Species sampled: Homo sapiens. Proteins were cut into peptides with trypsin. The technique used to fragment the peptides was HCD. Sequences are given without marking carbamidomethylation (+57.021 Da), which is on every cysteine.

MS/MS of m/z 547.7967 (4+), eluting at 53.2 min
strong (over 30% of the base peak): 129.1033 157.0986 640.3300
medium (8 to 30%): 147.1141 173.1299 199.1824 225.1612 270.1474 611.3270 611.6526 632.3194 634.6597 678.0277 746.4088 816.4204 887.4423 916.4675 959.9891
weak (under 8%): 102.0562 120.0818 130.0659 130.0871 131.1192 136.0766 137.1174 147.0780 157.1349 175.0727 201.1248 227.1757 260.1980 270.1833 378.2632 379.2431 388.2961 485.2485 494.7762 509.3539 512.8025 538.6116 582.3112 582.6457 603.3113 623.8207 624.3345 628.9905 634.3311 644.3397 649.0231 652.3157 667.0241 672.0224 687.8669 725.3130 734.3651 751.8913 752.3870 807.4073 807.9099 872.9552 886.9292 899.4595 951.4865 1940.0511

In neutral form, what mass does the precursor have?
The neutral mass is 2187.158 Da, from (m/z − 1.00728) × 4.

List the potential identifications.
[+43.0058]-IISSIEQKEENKGGEDKLK (prob. 0.99)

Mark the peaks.
102.0562 imm E
129.1033 a_1
130.0871 y_1-NH3
147.0780 SS-CO internal
147.1141 y_1
157.0986 b_1
173.1299 IS-CO internal
175.0727 SS internal
201.1248 IS internal
260.1980 y_2
270.1833 b_2
388.2961 y_3
494.7762 y_9++
582.3112 y_15+++
611.3270 y_16+++
623.8207 y_11++
640.3300 y_17+++
678.0277 y_18+++
687.8669 y_12++
746.4088 y_7
751.8913 y_13++
807.4073 y_14-H2O++
807.9099 y_14-NH3++
816.4204 y_14++
872.9552 y_15++
916.4675 y_16++
951.4865 y_17-NH3++
959.9891 y_17++

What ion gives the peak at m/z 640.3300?
m/z 640.3300, ion y_17+++, the last 17 residues (SSIEQKEENKGGEDKLK), charge 3+.